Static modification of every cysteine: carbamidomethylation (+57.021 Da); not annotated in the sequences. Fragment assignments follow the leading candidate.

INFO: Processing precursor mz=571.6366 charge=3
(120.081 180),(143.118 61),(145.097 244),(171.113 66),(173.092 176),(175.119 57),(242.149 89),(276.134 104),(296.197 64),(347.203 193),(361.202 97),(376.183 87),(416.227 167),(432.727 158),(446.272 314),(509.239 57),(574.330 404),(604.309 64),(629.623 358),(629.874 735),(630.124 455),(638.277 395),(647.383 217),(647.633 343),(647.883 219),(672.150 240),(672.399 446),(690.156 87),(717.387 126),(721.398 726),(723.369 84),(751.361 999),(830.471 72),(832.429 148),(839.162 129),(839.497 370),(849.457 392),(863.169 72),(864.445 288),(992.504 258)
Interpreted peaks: 175.119: y1+ +R; 347.203: y3+ +TA; 446.272: y4+ +V; 574.330: y5+ +Q; 721.398: y6+ +F; 361.202: y6++; 849.457: y7+ +Q; 509.239: b4+; 638.277: b5+ +E; 751.361: b6+ +L; 376.183: b6++; 864.445: b7+ +L; 432.727: b7++; 992.504: b8+ +Q; 832.429: y7-NH3+; 416.227: y7-H2O++; 723.369: a6+; 145.097: TA-CO internal; 173.092: TA internal; 242.149: LQ internal; 276.134: QF internal; 120.081: imm(F)
Best hit: HEELELLQFQVTAR
How sure: 99%
Mods: none
Theoretical neutral mass: 1711.8893 Da
Error: -0.8 ppm
Matched intensity: 58%
Bond coverage: 9 of 13
Measured neutral mass: 1711.888 Da
Order taken from the database: H1-L4, T12-A13

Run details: Taxonomy: Homo sapiens. The fragments were produced by HCD.